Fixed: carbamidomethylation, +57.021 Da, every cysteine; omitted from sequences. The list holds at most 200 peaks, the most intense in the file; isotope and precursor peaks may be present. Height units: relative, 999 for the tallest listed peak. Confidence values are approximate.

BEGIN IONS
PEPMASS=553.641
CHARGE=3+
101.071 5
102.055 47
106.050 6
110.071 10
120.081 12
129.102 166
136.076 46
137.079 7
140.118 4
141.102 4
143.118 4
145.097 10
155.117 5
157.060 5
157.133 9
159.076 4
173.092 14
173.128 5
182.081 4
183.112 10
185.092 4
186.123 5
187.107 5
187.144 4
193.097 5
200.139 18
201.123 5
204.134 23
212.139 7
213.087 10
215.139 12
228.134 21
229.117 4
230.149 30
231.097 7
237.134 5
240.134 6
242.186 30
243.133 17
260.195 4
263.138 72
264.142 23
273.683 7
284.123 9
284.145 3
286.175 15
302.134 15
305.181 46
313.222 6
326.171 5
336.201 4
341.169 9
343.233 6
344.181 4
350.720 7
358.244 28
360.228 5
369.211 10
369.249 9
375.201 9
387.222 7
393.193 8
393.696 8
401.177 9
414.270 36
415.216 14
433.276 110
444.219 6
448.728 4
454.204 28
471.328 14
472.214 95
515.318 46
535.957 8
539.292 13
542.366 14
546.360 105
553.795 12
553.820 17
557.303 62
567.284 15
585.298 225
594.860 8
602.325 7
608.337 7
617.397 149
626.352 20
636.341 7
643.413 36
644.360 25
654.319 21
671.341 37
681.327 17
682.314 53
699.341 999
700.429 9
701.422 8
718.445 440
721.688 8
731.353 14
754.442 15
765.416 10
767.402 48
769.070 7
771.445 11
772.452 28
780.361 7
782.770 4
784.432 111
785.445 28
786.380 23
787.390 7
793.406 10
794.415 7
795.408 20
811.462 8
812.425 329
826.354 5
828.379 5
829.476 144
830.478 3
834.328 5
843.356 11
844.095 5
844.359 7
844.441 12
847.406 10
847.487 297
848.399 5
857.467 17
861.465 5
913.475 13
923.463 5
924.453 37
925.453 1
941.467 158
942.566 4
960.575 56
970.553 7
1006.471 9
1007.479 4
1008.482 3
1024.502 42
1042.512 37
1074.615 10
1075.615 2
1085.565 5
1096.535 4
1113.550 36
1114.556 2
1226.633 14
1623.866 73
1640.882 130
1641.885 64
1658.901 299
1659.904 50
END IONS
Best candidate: ERDALNIETAIKTKG
Match probability: 0.99
Close rivals: nothing close
Modifications: none | Calculated mass: 1657.8999 Da | Matched intensity: 76% | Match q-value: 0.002
Interpreted peaks: {"102.055": "a1", "145.097": "internal TA-CO", "173.092": "internal TA", "186.123": "y2-H2O", "187.107": "y2-NH3", "200.139": "internal LN-CO", "204.134": "y2", "212.139": "internal KT-H2O", "213.087": "internal ET-H2O", "215.139": "internal IE-CO", "228.134": "internal LN", "230.149": "internal KT", "231.097": "internal ET", "242.186": "internal IK", "243.133": "internal IE", "273.683": "y5^2", "284.123": "internal ETA-H2O", "284.145": "b5-H2O^2", "286.175": "internal TAI", "302.134": "internal ETA", "305.181": "y3", "313.222": "internal AIK", "326.171": "internal IET-H2O", "341.169": "b6-H2O^2", "343.233": "internal IKT", "344.181": "internal IET", "350.720": "y7-H2O^2", "358.244": "internal KTK", "401.177": "b3", "414.270": "internal TAIK", "415.216": "internal IETA", "433.276": "y4", "444.219": "a4", "454.204": "b4-H2O", "471.328": "internal IKTK", "472.214": "b4", "546.360": "y5", "557.303": "a5", "567.284": "b5-H2O", "585.298": "b5", "617.397": "y6", "671.341": "a6", "681.327": "b6-H2O", "682.314": "b6-NH3", "699.341": "b6", "700.429": "y7-H2O", "701.422": "y7-NH3", "718.445": "y7", "784.432": "a7", "812.425": "b7", "829.476": "y8-H2O", "830.478": "y8-H2O iso1", "847.487": "y8", "913.475": "a8", "923.463": "b8-H2O", "941.467": "b8", "942.566": "y9-H2O", "960.575": "y9", "1024.502": "b9-H2O", "1042.512": "b9", "1074.615": "y10", "1075.615": "y10 iso1", "1096.535": "b10-NH3", "1113.550": "b10", "1114.556": "b10 iso1", "1226.633": "b11", "1658.901": "prec", "1659.904": "prec iso1"}

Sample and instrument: Recorded for this sample: organism: Homo sapiens infected with Mycobacterium bovis BCG; strain: THP-1; material: macrophage-like cells (PMA-differentiated); treatment: infection with BCG-GFP; extract: HLA class I-bound peptides (W6/32 immunoprecipitation); fraction: pooled odd HPLC fractions. Protease: none. The data come from Orbitrap Fusion Lumos.